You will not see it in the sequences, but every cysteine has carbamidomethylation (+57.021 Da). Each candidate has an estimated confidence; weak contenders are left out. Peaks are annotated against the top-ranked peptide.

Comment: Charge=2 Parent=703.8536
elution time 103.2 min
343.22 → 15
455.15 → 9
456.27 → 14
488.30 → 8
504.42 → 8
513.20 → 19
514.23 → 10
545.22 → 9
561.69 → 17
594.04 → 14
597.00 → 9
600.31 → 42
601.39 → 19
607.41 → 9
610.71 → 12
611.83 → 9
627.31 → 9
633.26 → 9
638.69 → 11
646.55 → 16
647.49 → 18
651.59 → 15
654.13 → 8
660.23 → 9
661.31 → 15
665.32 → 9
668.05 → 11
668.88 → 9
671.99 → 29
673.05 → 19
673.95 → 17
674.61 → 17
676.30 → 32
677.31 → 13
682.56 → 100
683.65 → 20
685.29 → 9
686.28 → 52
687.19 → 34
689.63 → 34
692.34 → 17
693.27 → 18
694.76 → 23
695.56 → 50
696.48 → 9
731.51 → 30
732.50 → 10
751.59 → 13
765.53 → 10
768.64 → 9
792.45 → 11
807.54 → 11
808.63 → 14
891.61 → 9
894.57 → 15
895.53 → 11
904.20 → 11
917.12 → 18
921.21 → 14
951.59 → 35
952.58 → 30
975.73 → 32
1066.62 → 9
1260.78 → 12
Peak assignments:
y5	600.31
y6 +M	731.51
y7 +Y	894.57
y8 +G	951.59
b3 +(carb)-AVE	343.22
b4 +L	456.27
b5 +G	513.20
b6 +Y	676.30
prec-H2O²⁺	694.76
y5 13C	601.39
b6 13C	677.31
y6 13C	732.50
y7 13C	895.53
Plausible peptides: {"(carb)-AVELGYMPQEVK": "85%", "something unlisted": "15%"}
Modifications: carbamylation on the N-terminus | Chemical formula: C62H99N15O20S | Matched intensity: 24% | Cleavages seen: 5 of 11 | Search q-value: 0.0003 | Precursor neutral mass: 1405.693 Da | Order taken from the database: A1-E3, P8-K12

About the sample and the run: Organism of origin: Bacillus subtilis subsp. subtilis str. 168. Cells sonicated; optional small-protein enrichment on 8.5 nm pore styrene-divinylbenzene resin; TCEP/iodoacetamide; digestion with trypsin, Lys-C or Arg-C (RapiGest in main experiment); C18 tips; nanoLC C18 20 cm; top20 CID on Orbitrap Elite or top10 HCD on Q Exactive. Sample details: strain: 168 trp+; material: cells; extract: Lys-C digest; method: LTQ Orbitrap Elite, CID. The proteins had been digested by trypsin. Fragmentation = CID. Low-resolution MS/MS; allow 0.5 m/z on fragment masses.